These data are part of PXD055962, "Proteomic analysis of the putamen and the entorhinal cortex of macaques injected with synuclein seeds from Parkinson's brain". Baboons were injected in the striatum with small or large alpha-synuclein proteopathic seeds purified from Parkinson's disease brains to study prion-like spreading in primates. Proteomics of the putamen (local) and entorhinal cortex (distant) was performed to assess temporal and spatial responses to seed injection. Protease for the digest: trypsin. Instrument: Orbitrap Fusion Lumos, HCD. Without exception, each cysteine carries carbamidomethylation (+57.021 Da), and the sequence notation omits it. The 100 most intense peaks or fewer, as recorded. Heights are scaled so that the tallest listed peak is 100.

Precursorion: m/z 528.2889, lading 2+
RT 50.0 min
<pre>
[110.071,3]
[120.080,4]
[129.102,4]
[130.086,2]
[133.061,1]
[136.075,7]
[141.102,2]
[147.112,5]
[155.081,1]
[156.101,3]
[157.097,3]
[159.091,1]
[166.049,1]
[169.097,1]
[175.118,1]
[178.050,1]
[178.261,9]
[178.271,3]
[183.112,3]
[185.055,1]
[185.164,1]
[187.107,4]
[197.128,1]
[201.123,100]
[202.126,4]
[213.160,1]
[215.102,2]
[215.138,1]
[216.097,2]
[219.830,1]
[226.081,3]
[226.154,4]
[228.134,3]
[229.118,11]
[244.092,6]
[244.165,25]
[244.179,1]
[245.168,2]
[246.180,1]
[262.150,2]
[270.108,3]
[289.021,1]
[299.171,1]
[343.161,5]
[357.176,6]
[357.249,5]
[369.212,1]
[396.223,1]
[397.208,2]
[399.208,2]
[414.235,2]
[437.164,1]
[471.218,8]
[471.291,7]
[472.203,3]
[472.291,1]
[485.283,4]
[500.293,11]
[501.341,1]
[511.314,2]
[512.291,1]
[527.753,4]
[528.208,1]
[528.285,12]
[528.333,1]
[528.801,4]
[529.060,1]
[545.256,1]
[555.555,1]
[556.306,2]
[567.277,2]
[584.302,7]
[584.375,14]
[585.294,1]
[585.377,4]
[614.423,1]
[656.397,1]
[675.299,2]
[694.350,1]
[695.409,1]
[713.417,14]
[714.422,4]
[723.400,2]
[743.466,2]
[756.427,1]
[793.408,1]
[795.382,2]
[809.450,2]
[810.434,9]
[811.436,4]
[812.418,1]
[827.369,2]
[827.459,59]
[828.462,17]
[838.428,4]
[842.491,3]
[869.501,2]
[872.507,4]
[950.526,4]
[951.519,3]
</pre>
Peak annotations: 129.102 y1-H2O+; 130.086 y1-NH3+; 147.112 y1+; 201.123 a2+; 202.126 a2+ iso1; 216.097 int NE-CO; 226.081 int NE-H2O; 226.154 y2-H2O+; 228.134 int IN; 229.118 b2+; 244.092 int NE; 244.165 y2+; 245.168 y2+ iso1; 343.161 b3+; 357.176 int INE; 357.249 y3+; 414.235 y7++; 471.218 int NELN; 471.291 y4+; 472.203 b4+; 472.291 y4+ iso1; 528.285 parent++; 567.277 b5-H2O+; 584.375 y5+; 585.377 y5+ iso1; 695.409 y6-H2O+; 713.417 y6+; 714.422 y6+ iso1; 795.382 b7-NH3+; 809.450 y7-H2O+; 810.434 y7-NH3+; 811.436 y7-NH3+ iso1; 812.418 b7+; 827.459 y7+; 828.462 y7+ iso1
Likeliest peptide: DINELNLPK (prob. 99%)
Modifications: none | Chemical formula: C46H78N12O16 | Theoretical neutral mass: 1054.5659 Da | Mass error: -2.5 ppm | Intensity explained: 70% | Bonds covered: 7 of 8 | Observed mass: 1054.563 Da | Residues the ladder does not order: D1-I2